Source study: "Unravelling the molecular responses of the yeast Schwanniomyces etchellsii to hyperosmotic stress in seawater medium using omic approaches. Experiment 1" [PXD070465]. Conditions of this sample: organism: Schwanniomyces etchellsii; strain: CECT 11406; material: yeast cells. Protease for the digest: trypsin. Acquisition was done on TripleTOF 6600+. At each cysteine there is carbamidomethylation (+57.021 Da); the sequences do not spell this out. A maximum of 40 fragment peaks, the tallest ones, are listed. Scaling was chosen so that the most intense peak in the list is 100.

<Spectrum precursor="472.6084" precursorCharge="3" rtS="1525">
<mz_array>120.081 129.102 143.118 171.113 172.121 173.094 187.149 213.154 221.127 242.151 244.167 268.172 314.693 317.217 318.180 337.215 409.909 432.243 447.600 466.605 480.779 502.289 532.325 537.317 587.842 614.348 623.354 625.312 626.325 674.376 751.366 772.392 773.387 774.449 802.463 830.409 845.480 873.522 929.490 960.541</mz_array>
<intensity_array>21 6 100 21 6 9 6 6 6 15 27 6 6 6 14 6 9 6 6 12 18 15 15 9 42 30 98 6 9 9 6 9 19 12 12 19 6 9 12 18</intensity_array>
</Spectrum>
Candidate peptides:
  GLATISAEIKDLGK	99%
Theoretical neutral mass: 1414.8031 Da; Matched intensity: 60%; Bond coverage: 8 of 13; Precursor neutral mass: 1414.803 Da
Annotated peaks: a2 143.118 | y12²⁺ 623.354 | y11²⁺ 587.842 | b7 614.348 | b2 171.113 | y9²⁺ 480.779 | y9 960.541 | b3 242.151 | p-H2O³⁺ 466.605 | y7 802.463 | y10²⁺ 537.317 | y1-H2O 129.102 | y3 317.217 | y6²⁺ 337.215 | y4 432.243